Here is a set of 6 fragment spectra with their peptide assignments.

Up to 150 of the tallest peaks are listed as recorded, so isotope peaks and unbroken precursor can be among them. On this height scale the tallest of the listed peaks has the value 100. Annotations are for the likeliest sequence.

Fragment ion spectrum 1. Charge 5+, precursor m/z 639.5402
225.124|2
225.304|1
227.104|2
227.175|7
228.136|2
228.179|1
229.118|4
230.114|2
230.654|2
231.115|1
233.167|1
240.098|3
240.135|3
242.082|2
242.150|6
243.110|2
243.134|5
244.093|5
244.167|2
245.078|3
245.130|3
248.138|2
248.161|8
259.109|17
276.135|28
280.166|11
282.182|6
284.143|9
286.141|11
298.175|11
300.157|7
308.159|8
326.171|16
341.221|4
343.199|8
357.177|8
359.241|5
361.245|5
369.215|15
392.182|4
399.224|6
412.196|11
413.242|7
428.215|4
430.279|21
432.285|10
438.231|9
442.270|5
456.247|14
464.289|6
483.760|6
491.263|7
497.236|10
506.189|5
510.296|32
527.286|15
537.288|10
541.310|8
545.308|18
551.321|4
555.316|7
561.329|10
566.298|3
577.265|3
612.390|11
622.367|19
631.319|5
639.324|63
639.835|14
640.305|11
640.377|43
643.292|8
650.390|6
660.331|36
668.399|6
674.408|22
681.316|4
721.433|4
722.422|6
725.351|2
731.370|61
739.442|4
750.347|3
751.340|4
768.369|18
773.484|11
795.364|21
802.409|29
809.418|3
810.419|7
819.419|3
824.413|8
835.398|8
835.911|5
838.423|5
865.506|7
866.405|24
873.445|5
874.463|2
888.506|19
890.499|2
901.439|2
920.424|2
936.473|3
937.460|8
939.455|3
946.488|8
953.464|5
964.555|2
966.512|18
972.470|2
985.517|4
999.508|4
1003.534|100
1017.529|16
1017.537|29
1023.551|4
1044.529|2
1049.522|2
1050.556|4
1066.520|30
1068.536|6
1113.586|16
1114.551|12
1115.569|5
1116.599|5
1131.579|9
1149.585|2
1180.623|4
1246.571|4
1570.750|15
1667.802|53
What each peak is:
359.241 y3
430.279 y4
545.308 y5
660.331 y6
731.370 y7
802.409 y8
873.445 y9
1246.571 y13
1570.750 y17
1667.802 y18
282.182 b3
739.442 b8
464.289 b5-H2O
721.433 b8-H2O
228.136 GGL internal
243.110 GNA internal
280.166 PTV-H2O internal
286.141 DAV internal
298.175 PTV internal
369.215 PTVA internal
392.182 LYD internal
399.224 DAVL internal
456.247 PTVAS internal
555.316 PTVASV internal
Best hit: ALPTVASVLYDAVLLPPGGLDSGNAAADDAALR
Confidence in the match: probable
Runners-up: -

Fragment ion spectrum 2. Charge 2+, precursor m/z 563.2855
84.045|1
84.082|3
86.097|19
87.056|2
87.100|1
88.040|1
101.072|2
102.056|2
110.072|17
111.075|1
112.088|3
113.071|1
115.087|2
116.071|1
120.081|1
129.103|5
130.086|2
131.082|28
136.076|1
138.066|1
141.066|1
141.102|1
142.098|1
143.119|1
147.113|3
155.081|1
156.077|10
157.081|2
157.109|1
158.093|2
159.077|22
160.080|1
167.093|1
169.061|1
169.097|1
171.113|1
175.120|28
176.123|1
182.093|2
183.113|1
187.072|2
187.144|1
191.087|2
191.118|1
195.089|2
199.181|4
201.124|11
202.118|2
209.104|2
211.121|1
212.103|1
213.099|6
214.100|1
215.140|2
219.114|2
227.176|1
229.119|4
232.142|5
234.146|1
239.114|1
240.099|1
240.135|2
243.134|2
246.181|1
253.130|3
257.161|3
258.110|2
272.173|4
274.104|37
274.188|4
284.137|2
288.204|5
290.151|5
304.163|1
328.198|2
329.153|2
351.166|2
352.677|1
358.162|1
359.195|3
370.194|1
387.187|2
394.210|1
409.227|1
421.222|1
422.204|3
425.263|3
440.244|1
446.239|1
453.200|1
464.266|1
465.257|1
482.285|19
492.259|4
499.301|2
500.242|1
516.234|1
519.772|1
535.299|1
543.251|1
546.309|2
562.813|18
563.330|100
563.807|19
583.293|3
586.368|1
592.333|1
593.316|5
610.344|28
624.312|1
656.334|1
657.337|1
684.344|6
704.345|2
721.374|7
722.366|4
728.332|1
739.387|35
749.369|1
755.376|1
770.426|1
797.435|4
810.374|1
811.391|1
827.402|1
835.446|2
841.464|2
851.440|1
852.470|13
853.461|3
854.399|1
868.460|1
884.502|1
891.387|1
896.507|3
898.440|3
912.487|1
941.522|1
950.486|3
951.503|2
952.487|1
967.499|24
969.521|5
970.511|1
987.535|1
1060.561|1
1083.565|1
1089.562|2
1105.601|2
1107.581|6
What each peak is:
175.120 y1
288.204 y2
425.263 y3
482.285 y4
610.344 y5
739.387 y6
370.194 y6(2+)
852.470 y7
967.499 y8
519.772 y9(2+)
159.077 b2
274.104 b3
387.187 b4
516.234 b5
157.109 y1-H2O
158.093 y1-NH3
465.257 y4-NH3
593.316 y5-NH3
721.374 y6-H2O
722.366 y6-NH3
835.446 y7-NH3
141.066 b2-H2O
131.082 a2
359.195 a4
167.093 GH-CO internal
187.072 AD internal
195.089 GH internal
201.124 DL-CO internal
215.140 LE-CO internal
229.119 DL internal
240.099 EQ-H2O internal
243.134 LE internal
258.110 EQ internal
358.162 DLE internal
84.045 imm E-H2O
86.097 imm L/I
88.040 imm D
101.072 imm Q
102.056 imm E
110.072 imm H
112.088 imm R-NH3
87.100 imm L/I+i
111.075 imm H+i
160.080 b2+i
176.123 y1+i
Best hit: SADLEQGHIR
Confidence in the match: confident
Runners-up: -

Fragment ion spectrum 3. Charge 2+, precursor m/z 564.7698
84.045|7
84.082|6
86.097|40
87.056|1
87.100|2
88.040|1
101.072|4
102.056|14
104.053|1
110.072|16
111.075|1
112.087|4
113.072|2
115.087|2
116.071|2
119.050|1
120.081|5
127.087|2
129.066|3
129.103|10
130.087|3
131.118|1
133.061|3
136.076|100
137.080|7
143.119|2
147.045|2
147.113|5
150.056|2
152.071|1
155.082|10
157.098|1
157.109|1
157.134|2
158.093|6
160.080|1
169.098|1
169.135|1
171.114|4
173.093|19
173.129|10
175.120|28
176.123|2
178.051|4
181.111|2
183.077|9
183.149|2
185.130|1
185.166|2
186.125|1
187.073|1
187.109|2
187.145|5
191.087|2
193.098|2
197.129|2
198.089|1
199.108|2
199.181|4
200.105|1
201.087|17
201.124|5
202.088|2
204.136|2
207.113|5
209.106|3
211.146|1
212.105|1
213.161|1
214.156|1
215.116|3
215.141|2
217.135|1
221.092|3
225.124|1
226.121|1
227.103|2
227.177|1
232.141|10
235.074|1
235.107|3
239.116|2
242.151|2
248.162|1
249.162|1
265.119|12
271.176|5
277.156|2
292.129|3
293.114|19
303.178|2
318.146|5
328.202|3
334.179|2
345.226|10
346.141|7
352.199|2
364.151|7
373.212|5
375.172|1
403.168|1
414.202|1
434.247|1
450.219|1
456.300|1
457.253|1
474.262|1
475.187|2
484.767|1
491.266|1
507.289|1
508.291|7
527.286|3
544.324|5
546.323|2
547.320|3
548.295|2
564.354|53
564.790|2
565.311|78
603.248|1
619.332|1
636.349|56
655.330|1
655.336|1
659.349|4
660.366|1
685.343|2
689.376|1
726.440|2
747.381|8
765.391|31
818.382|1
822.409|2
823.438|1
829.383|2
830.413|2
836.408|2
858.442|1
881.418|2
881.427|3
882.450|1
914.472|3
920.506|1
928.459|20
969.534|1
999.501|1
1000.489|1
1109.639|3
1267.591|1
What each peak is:
175.120 y1
232.141 y2
345.226 y3
508.291 y4
636.349 y6
765.391 y7
928.459 y8
999.501 y9
201.087 b2
364.151 b3
157.109 y1-H2O
158.093 y1-NH3
215.116 y2-NH3
328.202 y3-NH3
491.266 y4-NH3
747.381 y7-H2O
183.077 b2-H2O
346.141 b3-H2O
475.187 b4-H2O
603.248 b6-H2O
102.056 a1
173.093 a2
101.072 AG-CO internal
129.066 AG internal
143.119 LG-CO internal
171.114 LG internal
193.098 GY-CO internal
207.113 AY-CO internal
221.092 GY internal
235.107 AY internal
249.162 YL-CO internal
265.119 YE-CO internal
277.156 YL internal
292.129 AGY internal
293.114 YE internal
334.179 GYL internal
84.045 imm E-H2O
86.097 imm L/I
112.087 imm R-NH3
136.076 imm Y
87.100 imm L/I+i
137.080 imm Y+i
176.123 y1+i
Best hit: EAYEAGYLGR
Confidence in the match: confident
Runners-up: -

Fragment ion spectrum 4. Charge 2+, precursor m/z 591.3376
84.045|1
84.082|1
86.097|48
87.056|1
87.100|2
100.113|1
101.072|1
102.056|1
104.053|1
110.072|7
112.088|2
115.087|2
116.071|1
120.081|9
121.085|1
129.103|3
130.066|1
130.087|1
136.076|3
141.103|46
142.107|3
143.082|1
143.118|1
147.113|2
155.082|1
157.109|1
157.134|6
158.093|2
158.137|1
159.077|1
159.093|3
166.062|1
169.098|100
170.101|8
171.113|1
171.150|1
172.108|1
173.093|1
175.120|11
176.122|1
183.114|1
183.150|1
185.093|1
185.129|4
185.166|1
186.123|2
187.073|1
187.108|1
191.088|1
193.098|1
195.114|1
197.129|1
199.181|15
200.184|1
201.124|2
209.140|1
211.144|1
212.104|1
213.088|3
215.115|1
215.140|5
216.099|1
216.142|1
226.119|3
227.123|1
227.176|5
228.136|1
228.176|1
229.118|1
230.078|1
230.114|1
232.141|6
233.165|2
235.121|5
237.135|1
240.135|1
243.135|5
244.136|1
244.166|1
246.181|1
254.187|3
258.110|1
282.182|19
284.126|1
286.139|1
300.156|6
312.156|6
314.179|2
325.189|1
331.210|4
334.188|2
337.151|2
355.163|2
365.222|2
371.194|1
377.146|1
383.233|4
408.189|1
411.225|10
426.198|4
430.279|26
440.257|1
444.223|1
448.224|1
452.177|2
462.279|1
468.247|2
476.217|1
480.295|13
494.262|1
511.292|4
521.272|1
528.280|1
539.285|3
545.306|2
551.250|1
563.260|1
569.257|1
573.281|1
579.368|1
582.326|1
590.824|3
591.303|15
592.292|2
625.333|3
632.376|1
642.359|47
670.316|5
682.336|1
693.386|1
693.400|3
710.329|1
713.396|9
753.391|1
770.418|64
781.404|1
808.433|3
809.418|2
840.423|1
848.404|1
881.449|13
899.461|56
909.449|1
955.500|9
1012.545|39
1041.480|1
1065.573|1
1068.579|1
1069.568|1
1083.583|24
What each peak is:
147.113 y1
246.181 y2
480.295 y4
579.368 y5
693.400 y6
808.433 y7
955.500 y8
1068.579 y9
227.176 b2
129.103 y1-H2O
130.087 y1-NH3
199.181 a2
582.326 precursor-H2O(2+)
84.082 imm K-NH3
86.097 imm L/I
87.056 imm N
110.072 imm H
120.081 imm F
87.100 imm L/I+i
121.085 imm F+i
200.184 a2+i
Best hit: LLFDNVPHVK
Confidence in the match: confident
Runners-up: -

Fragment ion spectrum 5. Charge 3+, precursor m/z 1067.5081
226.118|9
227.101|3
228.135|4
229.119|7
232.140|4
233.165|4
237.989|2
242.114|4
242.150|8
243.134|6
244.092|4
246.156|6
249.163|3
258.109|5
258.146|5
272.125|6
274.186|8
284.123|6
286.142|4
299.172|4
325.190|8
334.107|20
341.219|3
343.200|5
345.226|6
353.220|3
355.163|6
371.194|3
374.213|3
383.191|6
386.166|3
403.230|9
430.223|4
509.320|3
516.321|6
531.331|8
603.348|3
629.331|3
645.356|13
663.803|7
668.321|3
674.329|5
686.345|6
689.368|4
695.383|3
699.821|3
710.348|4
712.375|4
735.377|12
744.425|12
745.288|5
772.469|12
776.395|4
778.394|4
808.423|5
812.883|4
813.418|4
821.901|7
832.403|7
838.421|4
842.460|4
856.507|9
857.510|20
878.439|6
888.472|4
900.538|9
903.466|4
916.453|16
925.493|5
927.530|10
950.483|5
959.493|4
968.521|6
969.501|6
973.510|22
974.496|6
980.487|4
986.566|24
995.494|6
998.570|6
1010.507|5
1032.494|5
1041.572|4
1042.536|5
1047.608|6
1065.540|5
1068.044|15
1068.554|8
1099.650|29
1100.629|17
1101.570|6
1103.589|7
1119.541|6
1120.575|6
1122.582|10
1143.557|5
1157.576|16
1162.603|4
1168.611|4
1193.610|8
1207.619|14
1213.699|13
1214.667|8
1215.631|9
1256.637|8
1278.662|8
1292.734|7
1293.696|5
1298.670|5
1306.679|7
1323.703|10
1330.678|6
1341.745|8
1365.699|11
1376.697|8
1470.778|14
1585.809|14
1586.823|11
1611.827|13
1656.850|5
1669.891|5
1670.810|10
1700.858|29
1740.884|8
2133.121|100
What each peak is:
246.156 y2
345.226 y3
531.331 y5
772.469 y8
900.538 y9
1047.608 y10
1207.619 y11
1278.662 y12
1365.699 y13
1585.809 y15
1656.850 y16
258.109 b2
1162.603 y22-H2O(2+)
1586.823 y15+i
Best hit: EQGGSGAGTNPEQLFAAGYSAC(cam)FQGALSVVAR
Confidence in the match: probable
Runners-up: -

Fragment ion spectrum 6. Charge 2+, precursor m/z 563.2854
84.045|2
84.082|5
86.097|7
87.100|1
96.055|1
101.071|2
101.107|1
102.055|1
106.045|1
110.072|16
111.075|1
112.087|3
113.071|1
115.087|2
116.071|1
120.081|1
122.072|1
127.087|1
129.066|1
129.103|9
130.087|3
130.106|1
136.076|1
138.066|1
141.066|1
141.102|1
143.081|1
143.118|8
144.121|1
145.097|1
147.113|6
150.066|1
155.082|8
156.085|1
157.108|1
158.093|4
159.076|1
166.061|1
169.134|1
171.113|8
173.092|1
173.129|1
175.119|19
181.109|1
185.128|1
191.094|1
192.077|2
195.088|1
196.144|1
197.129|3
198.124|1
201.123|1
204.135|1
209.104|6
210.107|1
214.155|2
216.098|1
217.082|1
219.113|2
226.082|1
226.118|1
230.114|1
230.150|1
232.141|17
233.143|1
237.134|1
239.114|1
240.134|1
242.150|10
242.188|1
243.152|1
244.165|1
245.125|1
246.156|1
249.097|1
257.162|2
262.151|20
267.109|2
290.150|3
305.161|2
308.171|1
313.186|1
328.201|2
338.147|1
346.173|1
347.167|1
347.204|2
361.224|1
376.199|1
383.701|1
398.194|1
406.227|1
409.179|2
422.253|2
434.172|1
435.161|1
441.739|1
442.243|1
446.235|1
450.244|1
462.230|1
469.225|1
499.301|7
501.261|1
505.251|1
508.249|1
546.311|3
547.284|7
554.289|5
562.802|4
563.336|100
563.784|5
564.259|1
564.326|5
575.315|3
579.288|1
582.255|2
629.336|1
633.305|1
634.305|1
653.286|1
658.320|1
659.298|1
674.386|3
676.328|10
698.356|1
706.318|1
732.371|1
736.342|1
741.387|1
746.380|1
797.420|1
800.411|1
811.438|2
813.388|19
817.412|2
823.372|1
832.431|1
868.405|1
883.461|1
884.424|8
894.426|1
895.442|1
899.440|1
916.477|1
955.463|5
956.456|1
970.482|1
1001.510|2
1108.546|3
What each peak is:
175.119 y1
232.141 y2
347.167 y3
446.235 y4
547.284 y5
676.328 y6
813.388 y7
884.424 y8
955.463 y9
171.113 b2
242.150 b3
313.186 b4
450.244 b5
579.288 b6
290.150 b6(2+)
894.426 b9
157.108 y1-H2O
158.093 y1-NH3
658.320 y6-H2O
659.298 y6-NH3
398.194 y7-H2O(2+)
469.225 y9-H2O(2+)
143.118 a2
214.155 a3
422.253 a5
554.289 precursor-H2O(2+)
115.087 AA-CO internal
143.081 AA internal
173.129 TV-CO internal
181.109 AH-CO internal
185.128 LA internal
201.123 TV internal
209.104 AH internal
239.114 HE-CO internal
249.097 HE-H2O internal
267.109 HE internal
338.147 AHE internal
84.045 imm E-H2O
86.097 imm L/I
102.055 imm E
110.072 imm H
112.087 imm R-NH3
87.100 imm L/I+i
111.075 imm H+i
144.121 a2+i
210.107 AH internal+i
233.143 y2+i
243.152 b3+i
Best hit: GLAAHETVDGR
Confidence in the match: confident
Runners-up: -

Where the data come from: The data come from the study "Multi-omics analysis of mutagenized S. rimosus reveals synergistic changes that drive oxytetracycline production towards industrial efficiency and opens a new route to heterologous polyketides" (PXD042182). The material is from Streptomyces rimosus subsp. rimosus. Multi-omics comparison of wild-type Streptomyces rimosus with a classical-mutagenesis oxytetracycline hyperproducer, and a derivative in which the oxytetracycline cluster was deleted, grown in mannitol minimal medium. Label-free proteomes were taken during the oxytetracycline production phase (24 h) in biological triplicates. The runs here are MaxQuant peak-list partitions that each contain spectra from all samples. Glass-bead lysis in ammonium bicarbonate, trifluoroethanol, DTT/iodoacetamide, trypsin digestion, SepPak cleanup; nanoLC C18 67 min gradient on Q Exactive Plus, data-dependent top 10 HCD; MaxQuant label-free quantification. Cleaved with trypsin. Note that fragments of known charge are reported as if singly charged.